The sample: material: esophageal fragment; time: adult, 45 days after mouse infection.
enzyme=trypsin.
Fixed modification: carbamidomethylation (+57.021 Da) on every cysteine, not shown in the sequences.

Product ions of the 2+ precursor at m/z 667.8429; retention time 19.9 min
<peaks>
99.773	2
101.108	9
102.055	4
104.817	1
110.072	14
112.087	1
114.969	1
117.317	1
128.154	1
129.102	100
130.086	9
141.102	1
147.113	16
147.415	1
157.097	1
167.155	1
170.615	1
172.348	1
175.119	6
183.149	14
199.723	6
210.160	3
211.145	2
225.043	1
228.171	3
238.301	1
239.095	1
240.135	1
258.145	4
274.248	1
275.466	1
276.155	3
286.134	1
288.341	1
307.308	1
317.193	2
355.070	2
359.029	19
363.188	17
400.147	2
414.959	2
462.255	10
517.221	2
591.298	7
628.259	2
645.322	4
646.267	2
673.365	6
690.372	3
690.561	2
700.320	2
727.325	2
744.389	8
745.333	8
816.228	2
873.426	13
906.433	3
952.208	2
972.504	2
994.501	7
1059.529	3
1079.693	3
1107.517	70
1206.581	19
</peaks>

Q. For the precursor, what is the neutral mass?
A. From (m/z − 1.00728) × 2 we get 1333.671 Da.

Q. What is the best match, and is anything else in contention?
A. KVGGSSEVEVSEK (prob. 0.99)

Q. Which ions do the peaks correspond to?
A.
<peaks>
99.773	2 [unassigned]
101.108	9 [a1]
102.055	4 [Imm-E]
104.817	1 [unassigned]
110.072	14 [unassigned]
112.087	1 [unassigned]
114.969	1 [unassigned]
117.317	1 [unassigned]
128.154	1 [unassigned]
129.102	100 [y1-H2O]
130.086	9 [y1-NH3]
141.102	1 [unassigned]
147.113	16 [y1]
147.415	1 [unassigned]
157.097	1 [internal VG]
167.155	1 [unassigned]
170.615	1 [unassigned]
172.348	1 [unassigned]
175.119	6 [unassigned]
183.149	14 [unassigned]
199.723	6 [unassigned]
210.160	3 [b2-H2O]
211.145	2 [b2-NH3]
225.043	1 [unassigned]
228.171	3 [b2]
238.301	1 [unassigned]
239.095	1 [unassigned]
240.135	1 [unassigned]
258.145	4 [y2-H2O]
274.248	1 [unassigned]
275.466	1 [unassigned]
276.155	3 [y2]
286.134	1 [unassigned]
288.341	1 [unassigned]
307.308	1 [unassigned]
317.193	2 [unassigned]
355.070	2 [unassigned]
359.029	19 [unassigned]
363.188	17 [y3]
400.147	2 [unassigned]
414.959	2 [unassigned]
462.255	10 [y4]
517.221	2 [unassigned]
591.298	7 [y5]
628.259	2 [unassigned]
645.322	4 [b7]
646.267	2 [unassigned]
673.365	6 [unassigned]
690.372	3 [y6]
690.561	2 [unassigned]
700.320	2 [unassigned]
727.325	2 [unassigned]
744.389	8 [b8]
745.333	8 [unassigned]
816.228	2 [unassigned]
873.426	13 [b9]
906.433	3 [unassigned]
952.208	2 [unassigned]
972.504	2 [b10]
994.501	7 [unassigned]
1059.529	3 [b11]
1079.693	3 [unassigned]
1107.517	70 [y11]
1206.581	19 [y12]
</peaks>

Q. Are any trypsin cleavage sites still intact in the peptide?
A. 1, after K1.

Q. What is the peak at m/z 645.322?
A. m/z 645.322 = b7; the first 7 residues (KVGGSSE), charge 1+.

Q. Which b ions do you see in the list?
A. b2, b7, b8, b9, b10 and b11.